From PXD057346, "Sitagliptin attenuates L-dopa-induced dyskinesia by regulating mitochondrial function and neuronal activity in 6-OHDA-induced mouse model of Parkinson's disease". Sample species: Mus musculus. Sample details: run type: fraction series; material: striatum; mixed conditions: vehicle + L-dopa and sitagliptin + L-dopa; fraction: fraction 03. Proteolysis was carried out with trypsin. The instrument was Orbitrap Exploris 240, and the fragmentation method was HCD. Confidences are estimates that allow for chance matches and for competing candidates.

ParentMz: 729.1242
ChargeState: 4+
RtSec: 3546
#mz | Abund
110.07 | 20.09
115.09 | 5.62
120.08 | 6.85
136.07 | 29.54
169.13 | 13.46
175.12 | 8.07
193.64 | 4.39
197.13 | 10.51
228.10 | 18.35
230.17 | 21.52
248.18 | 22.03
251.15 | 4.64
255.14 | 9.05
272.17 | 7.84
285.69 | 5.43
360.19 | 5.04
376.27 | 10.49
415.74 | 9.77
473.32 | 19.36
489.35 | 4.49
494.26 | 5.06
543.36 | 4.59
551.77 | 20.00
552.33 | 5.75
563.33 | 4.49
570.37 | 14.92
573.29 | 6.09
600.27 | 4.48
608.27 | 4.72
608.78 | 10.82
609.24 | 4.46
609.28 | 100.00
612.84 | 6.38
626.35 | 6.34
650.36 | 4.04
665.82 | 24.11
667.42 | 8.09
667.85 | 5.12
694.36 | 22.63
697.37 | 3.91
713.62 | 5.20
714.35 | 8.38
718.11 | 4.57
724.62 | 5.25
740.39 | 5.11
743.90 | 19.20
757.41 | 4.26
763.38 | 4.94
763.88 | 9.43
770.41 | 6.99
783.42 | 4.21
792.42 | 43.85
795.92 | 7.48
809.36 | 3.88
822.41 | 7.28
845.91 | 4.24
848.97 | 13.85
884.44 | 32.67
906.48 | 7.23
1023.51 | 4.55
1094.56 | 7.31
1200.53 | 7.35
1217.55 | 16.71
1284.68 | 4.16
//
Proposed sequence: [TMT6plex]-RAWNTEDDLPVYLARPGSAAQTPR
Match probability: 99%
Mods: a TMT 6/10/11-plex tag on the N-terminus
Precursor error: -14.4 ppm
Intensity explained: 66%
Cleavages seen: 12 of 23
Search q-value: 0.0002
Residues the ladder does not order: A2-N4, T5-E6, L13-R15, P16-T22
Interpreted peaks: [(136.07, "Y immonium"), (169.13, "PV-CO internal"), (175.12, "y1"), (193.64, "b1(2+)"), (197.13, "PV internal"), (230.17, "whole tag"), (255.14, "y2-NH3"), (272.17, "y2"), (360.19, "PVY internal"), (494.26, "b6(2+)"), (551.77, "b7(2+)"), (600.27, "b8-H2O(2+)"), (609.28, "b8(2+)"), (612.84, "y12(2+)"), (626.35, "b3-NH3"), (665.82, "b9(2+)"), (694.36, "y13(2+)"), (714.35, "b10(2+)"), (724.62, "precursor-H2O(4+)"), (740.39, "b4-NH3"), (743.90, "y14(2+)"), (757.41, "b4"), (763.88, "b11(2+)"), (783.42, "y15-H2O(2+)"), (792.42, "y15(2+)"), (848.97, "y16(2+)"), (884.44, "y9"), (906.48, "y17(2+)"), (1023.51, "y10-NH3"), (1094.56, "y11-NH3"), (1200.53, "b8-NH3"), (1217.55, "b8")]